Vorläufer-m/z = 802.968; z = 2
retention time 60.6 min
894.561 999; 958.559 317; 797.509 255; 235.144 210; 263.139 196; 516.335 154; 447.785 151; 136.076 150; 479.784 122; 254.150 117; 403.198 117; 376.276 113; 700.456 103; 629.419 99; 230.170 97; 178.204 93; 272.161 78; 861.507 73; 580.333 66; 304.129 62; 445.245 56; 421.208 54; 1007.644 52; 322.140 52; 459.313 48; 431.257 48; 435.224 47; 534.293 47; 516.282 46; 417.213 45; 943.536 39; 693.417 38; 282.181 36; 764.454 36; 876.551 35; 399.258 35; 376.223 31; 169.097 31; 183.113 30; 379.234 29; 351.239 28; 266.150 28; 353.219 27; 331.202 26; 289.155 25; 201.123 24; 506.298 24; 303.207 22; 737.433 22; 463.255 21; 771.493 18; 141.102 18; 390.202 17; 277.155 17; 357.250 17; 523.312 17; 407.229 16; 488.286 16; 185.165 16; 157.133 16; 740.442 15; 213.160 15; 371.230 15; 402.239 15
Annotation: 376.276 = y1; 523.312 = y2; 580.333 = y3; 693.417 = y4; 764.454 = y5; 861.507 = y6; 431.257 = y6++; 958.559 = y7; 479.784 = y7++; 263.139 = b2; 376.223 = b3; 463.255 = b4; 534.293 = b5; 459.313 = y2-CH4SO; 516.335 = y3-CH4SO; 629.419 = y4-CH4SO; 700.456 = y5-CH4SO; 797.509 = y6-CH4SO; 399.258 = y6-CH4SO++; 894.561 = y7-CH4SO; 447.785 = y7-CH4SO++; 1007.644 = y8-CH4SO; 445.245 = b4-H2O; 516.282 = b5-H2O; 235.144 = a2; 506.298 = a5; 254.150 = int. ISA-H2O; 266.150 = int. PPA; 272.161 = int. ISA; 282.181 = int. AIP; 371.230 = int. VISA; 379.234 = int. AIPP; 136.076 = imm Y; 230.170 = whole tag
Rank 1: YVISAIPPALGM(ox)K(tmt)
Confidence: secure, 99%
PTMs: oxidation on M12 and a TMT 6/10/11-plex tag on K13
Molecular formula: C72[13C]4H126N15[15N]O19S
Matched intensity: 80%
Backbone bonds with an ion: 11 of 12
Source protein: Amine oxidase [flavin-containing] B (Maob, Q8BW75)
Residues: 259-271
Species: Mus musculus

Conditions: Source organism: Mus musculus. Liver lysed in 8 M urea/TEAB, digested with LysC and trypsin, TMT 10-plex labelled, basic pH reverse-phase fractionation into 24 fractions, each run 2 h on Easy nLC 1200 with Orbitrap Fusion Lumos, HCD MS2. Conditions of this sample: run type: fraction series; material: liver; genotype: Hlcs floxed; time: 24 h fasted; tmt mix: eGFP-injected control and iCre-injected Hlcs liver knockout; fraction: 8. Digestion: trypsin. The spectra come from Orbitrap Fusion Lumos, and fragmentation was by HCD.